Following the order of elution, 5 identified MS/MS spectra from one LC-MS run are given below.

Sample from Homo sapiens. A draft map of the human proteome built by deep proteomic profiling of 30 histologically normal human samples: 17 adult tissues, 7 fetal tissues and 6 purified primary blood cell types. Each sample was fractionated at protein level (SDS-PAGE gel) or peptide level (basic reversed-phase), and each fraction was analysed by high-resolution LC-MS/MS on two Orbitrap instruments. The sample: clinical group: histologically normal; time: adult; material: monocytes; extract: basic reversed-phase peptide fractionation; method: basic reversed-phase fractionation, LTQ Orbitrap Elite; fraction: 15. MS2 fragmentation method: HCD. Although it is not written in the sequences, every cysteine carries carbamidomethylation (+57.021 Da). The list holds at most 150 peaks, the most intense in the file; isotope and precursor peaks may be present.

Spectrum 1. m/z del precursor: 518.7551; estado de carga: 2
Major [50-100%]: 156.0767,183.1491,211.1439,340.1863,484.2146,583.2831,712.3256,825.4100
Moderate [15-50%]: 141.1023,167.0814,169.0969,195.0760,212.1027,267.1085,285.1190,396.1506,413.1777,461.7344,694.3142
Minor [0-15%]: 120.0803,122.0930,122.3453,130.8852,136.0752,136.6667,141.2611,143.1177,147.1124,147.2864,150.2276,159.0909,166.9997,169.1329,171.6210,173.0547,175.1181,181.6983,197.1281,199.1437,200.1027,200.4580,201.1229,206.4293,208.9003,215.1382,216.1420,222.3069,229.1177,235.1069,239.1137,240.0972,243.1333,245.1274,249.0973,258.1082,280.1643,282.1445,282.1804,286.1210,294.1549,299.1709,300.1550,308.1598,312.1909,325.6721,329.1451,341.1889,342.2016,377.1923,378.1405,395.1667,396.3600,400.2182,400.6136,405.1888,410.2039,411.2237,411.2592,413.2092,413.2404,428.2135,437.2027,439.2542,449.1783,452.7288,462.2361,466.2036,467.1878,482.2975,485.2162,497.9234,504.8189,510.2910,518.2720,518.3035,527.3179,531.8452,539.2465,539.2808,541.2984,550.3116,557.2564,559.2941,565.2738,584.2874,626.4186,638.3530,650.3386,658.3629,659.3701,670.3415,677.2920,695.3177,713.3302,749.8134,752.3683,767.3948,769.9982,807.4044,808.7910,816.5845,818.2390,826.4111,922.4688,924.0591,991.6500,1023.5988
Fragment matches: 156.0767 [y1], 183.1491 [internal-PL-CO], 200.1027 [internal-AQ], 201.1229 [internal-EV-CO], 211.1439 [internal-PL], 212.1027 [b2], 215.1382 [internal-LE-CO], 216.1420 [internal-LE-CO+i], 229.1177 [internal-EV], 240.0972 [internal-QE-H2O], 243.1333 [internal-LE], 258.1082 [internal-QE], 267.1085 [y2-H2O], 282.1445 [internal-EVA-H2O], 285.1190 [y2], 286.1210 [y2+i], 299.1709 [internal-VAQ], 300.1550 [internal-EVA], 329.1451 [internal-AQE], 340.1863 [internal-PLE], 341.1889 [internal-PLE+i], 342.2016 [internal-LEV], 395.1667 [y3-H2O], 396.1506 [y3-NH3], 413.1777 [y3], 413.2092 [y7^2], 413.2404 [internal-LEVA], 428.2135 [internal-EVAQ], 439.2542 [internal-PLEV], 452.7288 [y8-H2O^2], 461.7344 [y8^2], 462.2361 [y8^2+i], 466.2036 [y4-H2O], 467.1878 [y4-NH3], 484.2146 [y4], 485.2162 [y4+i], 510.2910 [internal-PLEVA], 565.2738 [y5-H2O], 583.2831 [y5], 584.2874 [y5+i], 638.3530 [internal-PLEVAQ], 694.3142 [y6-H2O], 695.3177 [y6-H2O+i], 712.3256 [y6], 713.3302 [y6+i], 807.4044 [y7-H2O], 825.4100 [y7], 826.4111 [y7+i], 922.4688 [y8]
Sequence: [Carbamyl]-APLEVAQEH - near certain, 99%
Bonds covered: 8 of 8
Taxon: Homo sapiens

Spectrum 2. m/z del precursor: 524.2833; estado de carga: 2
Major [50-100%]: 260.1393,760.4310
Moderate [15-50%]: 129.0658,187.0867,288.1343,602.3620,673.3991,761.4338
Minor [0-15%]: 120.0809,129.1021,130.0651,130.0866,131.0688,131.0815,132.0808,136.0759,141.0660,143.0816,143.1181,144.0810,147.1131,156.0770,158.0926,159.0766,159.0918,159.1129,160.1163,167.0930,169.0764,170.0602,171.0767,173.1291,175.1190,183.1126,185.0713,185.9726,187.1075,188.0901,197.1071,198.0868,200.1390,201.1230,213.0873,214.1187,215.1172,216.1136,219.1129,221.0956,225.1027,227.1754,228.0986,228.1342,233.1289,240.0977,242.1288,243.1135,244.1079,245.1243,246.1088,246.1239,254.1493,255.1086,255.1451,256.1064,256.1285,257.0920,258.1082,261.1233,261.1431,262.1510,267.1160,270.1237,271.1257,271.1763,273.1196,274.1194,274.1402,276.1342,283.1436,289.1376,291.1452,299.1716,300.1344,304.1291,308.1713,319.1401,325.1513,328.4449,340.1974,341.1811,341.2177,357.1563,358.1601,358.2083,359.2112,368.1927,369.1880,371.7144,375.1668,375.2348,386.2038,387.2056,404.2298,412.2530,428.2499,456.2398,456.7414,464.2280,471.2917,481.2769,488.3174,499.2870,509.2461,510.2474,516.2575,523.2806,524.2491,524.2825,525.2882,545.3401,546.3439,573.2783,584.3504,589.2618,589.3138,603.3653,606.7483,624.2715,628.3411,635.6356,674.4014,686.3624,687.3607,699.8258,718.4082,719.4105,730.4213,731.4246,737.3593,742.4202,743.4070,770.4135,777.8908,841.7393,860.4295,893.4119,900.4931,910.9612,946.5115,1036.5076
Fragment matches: 129.0658 [internal-AG], 131.0815 [internal-SA-CO], 141.0660 [internal-SA-H2O], 158.0926 [y1-NH3], 159.0766 [internal-SA], 159.0918 [Imm-W], 173.1291 [internal-IS-CO], 175.1190 [y1], 183.1126 [internal-IS-H2O], 201.1230 [internal-IS], 227.1754 [internal-II], 228.1342 [internal-GGI], 245.1243 [y2-NH3], 246.1239 [internal-WS-CO], 256.1064 [internal-WS-H2O], 260.1393 [a2], 261.1431 [a2+i], 262.1510 [y2], 270.1237 [b2-H2O], 271.1257 [b2-H2O+i], 273.1196 [internal-SAGG], 274.1194 [internal-WS], 288.1343 [b2], 289.1376 [b2+i], 299.1716 [internal-AGGI], 341.2177 [internal-GGII], 357.1563 [b3-H2O], 358.1601 [b3-H2O+i], 358.2083 [y3-NH3], 359.2112 [y3-NH3+i], 371.7144 [y8-H2O^2], 375.1668 [b3], 375.2348 [y3], 471.2917 [y4-NH3], 488.3174 [y4], 524.2825 [p^2], 545.3401 [y5], 546.3439 [y5+i], 584.3504 [y6-H2O], 602.3620 [y6], 603.3653 [y6+i], 673.3991 [y7], 674.4014 [y7+i], 742.4202 [y8-H2O], 743.4070 [y8-NH3], 760.4310 [y8], 761.4338 [y8+i], 946.5115 [y9]
Sequence: TWSAGGIISR - near certain, 99%
Bonds covered: 9 of 9
Taxon: Homo sapiens

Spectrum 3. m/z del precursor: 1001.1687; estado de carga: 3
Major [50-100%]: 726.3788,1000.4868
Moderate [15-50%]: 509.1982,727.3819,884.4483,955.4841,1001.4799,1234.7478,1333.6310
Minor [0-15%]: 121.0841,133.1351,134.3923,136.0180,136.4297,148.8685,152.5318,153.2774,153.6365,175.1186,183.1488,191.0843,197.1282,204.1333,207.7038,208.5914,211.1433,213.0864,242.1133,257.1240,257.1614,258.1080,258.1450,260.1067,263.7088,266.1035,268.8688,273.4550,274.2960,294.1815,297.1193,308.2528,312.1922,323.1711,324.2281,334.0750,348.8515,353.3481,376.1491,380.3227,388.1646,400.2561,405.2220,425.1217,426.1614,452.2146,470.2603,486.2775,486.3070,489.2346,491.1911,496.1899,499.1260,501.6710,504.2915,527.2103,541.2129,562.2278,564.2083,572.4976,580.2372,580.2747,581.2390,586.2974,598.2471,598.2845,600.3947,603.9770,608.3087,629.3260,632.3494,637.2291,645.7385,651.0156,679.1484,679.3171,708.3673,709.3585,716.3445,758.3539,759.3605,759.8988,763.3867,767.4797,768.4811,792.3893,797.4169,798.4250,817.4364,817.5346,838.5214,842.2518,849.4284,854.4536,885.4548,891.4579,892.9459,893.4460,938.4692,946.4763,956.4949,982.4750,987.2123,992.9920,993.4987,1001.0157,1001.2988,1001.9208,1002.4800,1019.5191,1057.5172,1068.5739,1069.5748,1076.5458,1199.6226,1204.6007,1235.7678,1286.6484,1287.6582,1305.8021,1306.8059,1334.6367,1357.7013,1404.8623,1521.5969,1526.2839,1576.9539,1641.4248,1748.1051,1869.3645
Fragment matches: 183.1488 [internal-PL-CO], 211.1433 [internal-PL], 257.1240 [internal-QQ], 257.1614 [y2-H2O], 258.1080 [internal-QE], 258.1450 [y2-NH3], 260.1067 [b2], 294.1815 [internal-PLT-H2O], 312.1922 [internal-PLT], 323.1711 [internal-PPQ], 388.1646 [b3], 452.2146 [internal-PPQE], 470.2603 [internal-PLTAS], 504.2915 [internal-PAVHV], 580.2747 [internal-PPQEQ], 629.3260 [y5], 708.3673 [y6-H2O], 709.3585 [y6-NH3], 726.3788 [y6], 727.3819 [y6+i], 763.3867 [b14-H2O^2], 792.3893 [b7], 797.4169 [y7], 798.4250 [y7+i], 849.4284 [b16-H2O^2], 884.4483 [y8], 885.4548 [y8+i], 891.4579 [b8], 892.9459 [b17-H2O^2], 893.4460 [b17-H2O^2+i], 938.4692 [y9-NH3], 955.4841 [y9], 956.4949 [y9+i], 1019.5191 [b9], 1068.5739 [y10], 1069.5748 [y10+i], 1076.5458 [b10], 1199.6226 [y11], 1204.6007 [b11], 1286.6484 [y12], 1287.6582 [y12+i], 1333.6310 [b12], 1334.6367 [b12+i], 1357.7013 [y13]
Sequence: MQQPAVHVQGQEPLTASMLASAPPQEQK - near certain, 99%
Bonds covered: 17 of 27
Taxon: Homo sapiens

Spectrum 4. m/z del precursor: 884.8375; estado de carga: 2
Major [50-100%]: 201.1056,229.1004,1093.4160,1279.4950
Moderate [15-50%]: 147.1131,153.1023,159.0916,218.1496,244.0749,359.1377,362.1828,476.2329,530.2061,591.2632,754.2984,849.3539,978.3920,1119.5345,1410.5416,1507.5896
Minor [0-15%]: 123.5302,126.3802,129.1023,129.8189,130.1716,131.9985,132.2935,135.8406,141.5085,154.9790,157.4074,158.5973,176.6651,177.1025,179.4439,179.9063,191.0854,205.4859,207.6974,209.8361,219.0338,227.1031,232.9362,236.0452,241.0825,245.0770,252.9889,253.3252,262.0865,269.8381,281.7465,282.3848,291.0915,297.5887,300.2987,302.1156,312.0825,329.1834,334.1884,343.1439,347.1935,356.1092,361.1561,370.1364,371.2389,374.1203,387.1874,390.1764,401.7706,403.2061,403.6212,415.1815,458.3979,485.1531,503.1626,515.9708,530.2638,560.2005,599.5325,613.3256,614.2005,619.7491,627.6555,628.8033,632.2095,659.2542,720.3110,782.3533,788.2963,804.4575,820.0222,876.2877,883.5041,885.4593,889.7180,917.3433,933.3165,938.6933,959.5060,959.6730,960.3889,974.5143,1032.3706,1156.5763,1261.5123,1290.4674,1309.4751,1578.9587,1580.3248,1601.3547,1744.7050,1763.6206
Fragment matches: 129.1023 [y1-H2O], 147.1131 [y1], 159.0916 [Imm-W], 201.1056 [internal-MP-CO], 218.1496 [y2], 229.1004 [internal-MP], 244.0749 [b2-H2O], 245.0770 [internal-DE], 262.0865 [b2], 302.1156 [internal-WD], 329.1834 [y3-H2O], 347.1935 [y3], 356.1092 [internal-DEE-H2O], 359.1377 [b3], 374.1203 [internal-DEE], 415.1815 [internal-PMW], 476.2329 [y4], 503.1626 [internal-DEEE], 530.2061 [internal-PMWD], 560.2005 [internal-WDEE], 591.2632 [y5], 659.2542 [internal-PMWDE], 720.3110 [y6], 754.2984 [y12^2], 788.2963 [internal-PMWDEE], 849.3539 [y7], 960.3889 [y8-H2O], 978.3920 [y8], 1093.4160 [y9], 1279.4950 [y10], 1410.5416 [y11], 1507.5896 [y12]
Sequence: [Carbamyl]-SMPMWDEEEDEEAK - near certain, 99%
Bonds covered: 12 of 13
Taxon: Homo sapiens

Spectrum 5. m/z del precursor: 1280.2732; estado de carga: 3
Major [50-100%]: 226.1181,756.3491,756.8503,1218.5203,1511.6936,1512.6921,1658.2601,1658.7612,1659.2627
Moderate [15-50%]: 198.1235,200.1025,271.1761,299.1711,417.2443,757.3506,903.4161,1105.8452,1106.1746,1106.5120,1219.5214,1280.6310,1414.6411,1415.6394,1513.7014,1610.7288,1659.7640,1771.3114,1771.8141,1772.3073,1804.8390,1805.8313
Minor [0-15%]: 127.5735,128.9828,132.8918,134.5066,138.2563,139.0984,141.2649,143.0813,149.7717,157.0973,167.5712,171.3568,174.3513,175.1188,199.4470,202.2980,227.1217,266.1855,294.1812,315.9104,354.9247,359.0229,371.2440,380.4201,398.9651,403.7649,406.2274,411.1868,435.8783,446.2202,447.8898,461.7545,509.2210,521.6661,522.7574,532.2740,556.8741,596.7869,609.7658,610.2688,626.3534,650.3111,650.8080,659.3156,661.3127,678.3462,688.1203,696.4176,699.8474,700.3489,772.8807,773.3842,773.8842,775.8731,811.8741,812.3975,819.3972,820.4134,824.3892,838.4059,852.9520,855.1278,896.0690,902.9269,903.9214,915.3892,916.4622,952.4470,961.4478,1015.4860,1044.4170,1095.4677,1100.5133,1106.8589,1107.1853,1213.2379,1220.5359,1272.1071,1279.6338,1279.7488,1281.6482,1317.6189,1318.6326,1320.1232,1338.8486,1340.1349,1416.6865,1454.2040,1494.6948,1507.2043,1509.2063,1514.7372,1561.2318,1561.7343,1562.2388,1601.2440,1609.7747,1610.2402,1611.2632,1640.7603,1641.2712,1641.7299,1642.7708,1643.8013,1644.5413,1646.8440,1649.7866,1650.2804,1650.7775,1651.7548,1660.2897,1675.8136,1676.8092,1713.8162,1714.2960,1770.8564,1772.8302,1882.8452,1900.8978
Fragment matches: 143.0813 [b1], 157.0973 [internal-GV], 175.1188 [y1], 198.1235 [internal-PQ-CO], 200.1025 [b2], 226.1181 [internal-PQ], 227.1217 [internal-PQ+i], 271.1761 [a3], 294.1812 [internal-PPV], 299.1711 [b3], 411.1868 [internal-PPSE], 417.2443 [y3], 532.2740 [y4], 609.7658 [y9^2], 610.2688 [y9^2+i], 661.3127 [y5], 756.3491 [y12^2], 756.8503 [y12^2+i], 757.3506 [y12^2+2i], 775.8731 [b15-NH3^2], 811.8741 [y13-H2O^2], 916.4622 [b9-H2O], 961.4478 [y7], 1218.5203 [y9], 1219.5214 [y9+i], 1414.6411 [y11], 1415.6394 [y11+i], 1511.6936 [y12], 1512.6921 [y12+i], 1513.7014 [y12+2i], 1658.2601 [y28^2], 1658.7612 [y28^2+i], 1659.2627 [y28^2+2i], 1659.7640 [y28^2+3i]
Sequence: [Carbamyl]-VGVPQPPSEGPITHQWSVQMEPPVPCHYEDLER - very likely, 90%
Bonds covered: 12 of 32
Taxon: Homo sapiens